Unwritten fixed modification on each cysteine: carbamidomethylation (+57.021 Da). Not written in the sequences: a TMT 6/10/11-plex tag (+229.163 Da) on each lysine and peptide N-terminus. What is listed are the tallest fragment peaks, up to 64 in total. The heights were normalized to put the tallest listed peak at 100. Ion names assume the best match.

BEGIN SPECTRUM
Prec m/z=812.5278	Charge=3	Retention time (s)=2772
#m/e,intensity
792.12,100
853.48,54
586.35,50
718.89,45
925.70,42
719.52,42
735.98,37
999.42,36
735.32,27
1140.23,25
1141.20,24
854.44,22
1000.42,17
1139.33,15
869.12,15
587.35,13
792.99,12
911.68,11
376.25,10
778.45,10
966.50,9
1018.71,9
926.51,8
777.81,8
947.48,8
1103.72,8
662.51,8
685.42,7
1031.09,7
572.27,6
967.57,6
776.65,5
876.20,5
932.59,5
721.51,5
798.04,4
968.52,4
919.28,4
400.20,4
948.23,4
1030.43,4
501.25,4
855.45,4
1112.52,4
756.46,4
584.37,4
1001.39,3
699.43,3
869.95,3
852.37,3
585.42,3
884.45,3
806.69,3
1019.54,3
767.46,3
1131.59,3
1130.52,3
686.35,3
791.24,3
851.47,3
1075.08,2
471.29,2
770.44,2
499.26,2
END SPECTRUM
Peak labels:
- y1, 376.25
- y3, 586.35
- y4, 699.43
- y5, 756.46
- y6, 853.48
- y7, 966.50
- y8^2+, 662.51
- y9^2+, 718.89
- y13^2+, 932.59
- y15^2+, 1018.71
- y16^2+, 1075.08
- b2, 400.20
- b3, 501.25
- b4, 572.27
- b5, 685.42
- b7, 884.45
- b8, 999.42
- b9, 1112.52
- b10^2+, 735.32
- b11^2+, 792.12
- b13^2+, 869.12
- b14^2+, 925.70
- y2-H2O, 471.29
- y3 13C, 587.35
- b5 13C, 686.35
- y6 13C, 854.44
- y7 13C, 967.57
- b8 13C, 1000.42
Proposed peptides: {"GITALQADIKLPGIPIK": "99%"}
PTMs: only the fixed ones
Chemical formula: C105[13C]12H202N23[15N]3O28
Calculated monoisotopic mass: 2434.5496 Da
Cleavages seen: 14 of 16
Source protein: Polyribonucleotide nucleotidyltransferase 1, mitochondrial (PNPT1, Q8TCS8)
Location: 553-569
Species: Homo sapiens

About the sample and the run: The sample under study is from Homo sapiens. Experimental condition: material: cultured cells (cell lysate); medium: RPMI with 10% FBS. Proteolytic enzyme: trypsin. Instrument: Orbitrap Fusion Lumos (fragmentation by CID). MS2 resolution: low (0.5 m/z tolerance).